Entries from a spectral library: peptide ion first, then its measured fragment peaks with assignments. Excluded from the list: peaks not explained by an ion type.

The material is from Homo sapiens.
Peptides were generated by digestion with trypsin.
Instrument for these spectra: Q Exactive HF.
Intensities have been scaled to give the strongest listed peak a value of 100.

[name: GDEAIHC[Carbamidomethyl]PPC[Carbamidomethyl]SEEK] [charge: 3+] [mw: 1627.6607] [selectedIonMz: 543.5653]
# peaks
129.103; 100 = y1-H2O
130.087; 54 = y1-NH3
147.114; 28 = y1
258.147; 27 = y2-H2O
274.105; 37 = a3
276.157; 18 = y2
302.100; 19 = b3
322.190; 27 = int AIH
373.137; 13 = b4
652.263; 20 = y5
749.319; 45 = y6
846.370; 89 = y7
1006.403; 19 = y8
Confidence in the match: near certain, 99%